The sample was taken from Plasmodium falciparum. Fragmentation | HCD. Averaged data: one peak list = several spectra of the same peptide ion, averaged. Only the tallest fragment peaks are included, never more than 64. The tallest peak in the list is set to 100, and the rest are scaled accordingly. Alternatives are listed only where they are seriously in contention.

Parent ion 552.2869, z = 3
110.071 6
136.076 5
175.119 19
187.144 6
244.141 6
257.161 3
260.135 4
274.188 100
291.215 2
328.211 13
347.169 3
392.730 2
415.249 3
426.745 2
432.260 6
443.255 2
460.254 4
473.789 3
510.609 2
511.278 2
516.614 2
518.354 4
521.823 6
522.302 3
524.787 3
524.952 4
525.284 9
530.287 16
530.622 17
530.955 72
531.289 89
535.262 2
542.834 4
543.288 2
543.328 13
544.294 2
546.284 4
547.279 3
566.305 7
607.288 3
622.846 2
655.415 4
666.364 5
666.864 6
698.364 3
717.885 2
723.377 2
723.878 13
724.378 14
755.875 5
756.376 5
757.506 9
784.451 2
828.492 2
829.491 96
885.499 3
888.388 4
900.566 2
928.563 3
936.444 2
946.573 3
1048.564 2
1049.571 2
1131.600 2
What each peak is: 110.071 (immonium H); 136.076 (immonium Y); 175.119 (y1); 260.135 (b1); 328.211 (y4^2+); 347.169 (b2); 392.730 (y5^2+); 432.260 (a3); 443.255 (y6^2+); 460.254 (b3); 518.354 (y3); 524.787 (y7^2+); 530.955 (p-CH4SO^3+); 531.289 (p-CH4SO^3+ iso1); 543.288 (b4-CH4SO); 546.284 (p-H2O^3+); 607.288 (b4); 655.415 (y4); 666.364 (y10-CH4SO^2+); 666.864 (y10-CH4SO^2+ iso1); 698.364 (y10^2+); 784.451 (y5); 885.499 (y6); 936.444 (b7-CH4SO); 1048.564 (y7); 1049.571 (y7 iso1); 1131.600 (y8-CH4SO)
Top hit: (itraq4)-DSIM(ox)YTEHAK(itraq4)R (0.90)
Modifications: an iTRAQ 4-plex tag on the N-terminus, oxidation on M4 and an iTRAQ 4-plex tag on K10
Molecular formula: C65[13C]6H115N19[15N]2O22S
Bonds covered: 9 of 10
Order not shown by the fragments: A9-K10